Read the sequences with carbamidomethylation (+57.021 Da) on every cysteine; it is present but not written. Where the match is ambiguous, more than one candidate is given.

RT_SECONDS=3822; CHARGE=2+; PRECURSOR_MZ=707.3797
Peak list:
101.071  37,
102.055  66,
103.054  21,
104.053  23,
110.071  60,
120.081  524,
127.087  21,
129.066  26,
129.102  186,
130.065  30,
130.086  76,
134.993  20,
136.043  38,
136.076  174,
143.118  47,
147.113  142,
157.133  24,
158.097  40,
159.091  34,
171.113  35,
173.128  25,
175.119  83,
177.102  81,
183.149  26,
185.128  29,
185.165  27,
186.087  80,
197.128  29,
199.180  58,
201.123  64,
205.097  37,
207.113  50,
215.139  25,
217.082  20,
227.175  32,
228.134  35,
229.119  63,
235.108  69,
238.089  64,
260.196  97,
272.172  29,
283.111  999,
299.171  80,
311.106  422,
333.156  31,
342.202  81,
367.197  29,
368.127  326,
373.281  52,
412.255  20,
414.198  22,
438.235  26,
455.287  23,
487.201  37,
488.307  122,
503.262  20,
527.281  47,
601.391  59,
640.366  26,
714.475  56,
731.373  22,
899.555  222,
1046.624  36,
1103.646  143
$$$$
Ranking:
- M[Dioxidation]FGFGQLIDILK, very likely
Modifications: dioxidation on M1
Elemental formula: C66H104N14O18S
Precursor error: +5.3 ppm
Matched intensity: 76%
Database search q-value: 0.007
Protein: Phosphate acetyltransferase (pta, C7GFE6)
Position in protein: 20-31
Taxon: Roseburia intestinalis
Observed mass: 1412.745 Da
Order not fixed by the main ion series: M1-F2, G5-Q6
Assignments: y1 +K at 147.113; y2 +L at 260.196; y3 +I at 373.281; y4 +D at 488.307; y5 +I at 601.391; y6 +L at 714.475; y8 +GQ at 899.555; y9 +F at 1046.624; y10 +G at 1103.646; b2 +M[Dioxidation]F at 311.106; b3 +G at 368.127; y1-H2O at 129.102; y1-NH3 at 130.086; a1 at 136.043; a2 at 283.111; internal-FG-CO at 177.102; internal-GQ at 186.087; internal-LI-CO at 199.180; internal-ID-CO at 201.123; internal-FG at 205.097; internal-LI at 227.175; internal-ID at 229.119; internal-GQL at 299.171; internal-FGQ at 333.156; internal-LID at 342.202; internal-GQLI at 412.255; internal-LIDI at 455.287; imm. Q at 101.071; imm. M at 104.053; imm. F at 120.081

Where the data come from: Sample source (organism): Roseburia intestinalis L1-82. Sample conditions: strain: L1-82; genome: PRJNA30005; medium: YCFA with 0.5% glucose; time: mid-exponential phase. Proteolytic enzyme: trypsin. Which instrument and fragmentation? Q Exactive and HCD.